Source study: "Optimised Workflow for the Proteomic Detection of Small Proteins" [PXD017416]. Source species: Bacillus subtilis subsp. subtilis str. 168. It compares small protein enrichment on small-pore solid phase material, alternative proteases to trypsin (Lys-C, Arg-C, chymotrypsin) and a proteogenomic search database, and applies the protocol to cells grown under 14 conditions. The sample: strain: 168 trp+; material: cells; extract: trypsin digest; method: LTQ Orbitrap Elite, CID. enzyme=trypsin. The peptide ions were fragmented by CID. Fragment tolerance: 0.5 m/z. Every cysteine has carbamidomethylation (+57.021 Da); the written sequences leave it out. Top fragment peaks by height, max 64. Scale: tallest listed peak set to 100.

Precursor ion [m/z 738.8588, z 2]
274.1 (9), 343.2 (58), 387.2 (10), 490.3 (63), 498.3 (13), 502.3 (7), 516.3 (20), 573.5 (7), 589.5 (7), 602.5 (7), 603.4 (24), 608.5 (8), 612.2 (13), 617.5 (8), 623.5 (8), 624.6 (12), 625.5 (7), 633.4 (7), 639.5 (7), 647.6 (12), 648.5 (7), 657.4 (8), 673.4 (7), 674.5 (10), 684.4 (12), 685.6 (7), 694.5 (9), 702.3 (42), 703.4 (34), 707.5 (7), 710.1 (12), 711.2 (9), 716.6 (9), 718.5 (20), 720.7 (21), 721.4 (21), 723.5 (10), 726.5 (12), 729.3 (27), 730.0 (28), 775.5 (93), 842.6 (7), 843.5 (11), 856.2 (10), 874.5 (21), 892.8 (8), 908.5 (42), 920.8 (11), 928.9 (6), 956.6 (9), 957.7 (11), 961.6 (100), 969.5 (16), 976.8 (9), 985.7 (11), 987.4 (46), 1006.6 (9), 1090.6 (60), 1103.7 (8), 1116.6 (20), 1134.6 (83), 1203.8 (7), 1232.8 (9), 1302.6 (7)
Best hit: SGEIEWGDLFPAR [99%]
Elemental formula: C67H97N17O21 | Precursor mass error: -1.0 ppm | Bonds covered: 9 of 12 | Residues the ladder does not order: S1-E3, P11-A12
Interpreted peaks: 343.2: y3; 490.3: y4; 603.4: y5; 718.5: y6; 775.5: y7; 961.6: y8; 1090.6: y9; 1203.8: y10; 602.5: y10^2; 274.1: b3; 387.2: b4; 516.3: b5; 702.3: b6; 874.5: b8; 987.4: b9; 1134.6: b10; 1302.6: b12; 498.3: b5-H2O; 684.4: b6-H2O; 969.5: b9-H2O; 1116.6: b10-H2O; 730.0: precursor-H2O^2